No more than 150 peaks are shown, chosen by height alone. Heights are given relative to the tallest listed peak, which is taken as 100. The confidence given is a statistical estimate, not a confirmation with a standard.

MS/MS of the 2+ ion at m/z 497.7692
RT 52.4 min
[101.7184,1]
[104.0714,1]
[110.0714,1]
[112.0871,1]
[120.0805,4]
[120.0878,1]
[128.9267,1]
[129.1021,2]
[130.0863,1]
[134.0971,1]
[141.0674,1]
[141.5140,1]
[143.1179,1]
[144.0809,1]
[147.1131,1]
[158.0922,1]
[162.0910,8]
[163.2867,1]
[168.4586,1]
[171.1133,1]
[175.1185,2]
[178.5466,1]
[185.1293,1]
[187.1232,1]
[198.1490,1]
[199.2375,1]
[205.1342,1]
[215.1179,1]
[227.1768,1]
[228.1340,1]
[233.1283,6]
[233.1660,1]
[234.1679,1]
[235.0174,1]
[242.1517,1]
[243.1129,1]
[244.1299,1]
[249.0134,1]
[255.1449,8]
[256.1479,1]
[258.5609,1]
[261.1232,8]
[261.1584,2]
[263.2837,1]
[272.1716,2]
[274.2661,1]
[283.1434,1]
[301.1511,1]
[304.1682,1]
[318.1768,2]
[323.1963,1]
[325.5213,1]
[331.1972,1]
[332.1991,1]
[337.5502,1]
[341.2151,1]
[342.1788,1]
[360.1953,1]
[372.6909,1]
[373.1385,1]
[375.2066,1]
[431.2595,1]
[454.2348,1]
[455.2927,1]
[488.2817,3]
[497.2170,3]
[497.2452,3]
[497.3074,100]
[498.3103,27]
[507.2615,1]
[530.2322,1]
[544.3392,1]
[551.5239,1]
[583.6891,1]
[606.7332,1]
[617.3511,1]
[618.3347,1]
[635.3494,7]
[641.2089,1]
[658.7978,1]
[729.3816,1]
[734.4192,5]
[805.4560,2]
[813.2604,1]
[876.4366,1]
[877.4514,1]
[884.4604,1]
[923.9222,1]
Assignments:
y1 147.1131
y2 261.1584
y3 318.1768
y4 431.2595
y5 488.2817
y6 635.3494
y7 734.4192
y8 805.4560
b2 261.1232
b3 360.1953
b4 507.2615
y1-H2O 129.1021
y1-NH3 130.0863
y2-NH3 244.1299
y3-NH3 301.1511
b2-H2O 243.1129
b3-H2O 342.1788
a1 162.0910
a2 233.1283
internal AV-CO 143.1179
internal AV 171.1133
internal GLG 228.1340
imm(F) 120.0805
First choice: (ac)-FAVFGLGNK
Estimated probability: 99%
Lower-ranked matches: nothing close
Modified residues: acetylation on the N-terminus | Mass error: -4.5 ppm | Bond coverage: 8 of 8 | Organism: Homo sapiens | Observed mass: 993.524 Da

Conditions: The analysed material came from Homo sapiens. Digestion enzyme: trypsin. Note that fragmentation was by HCD.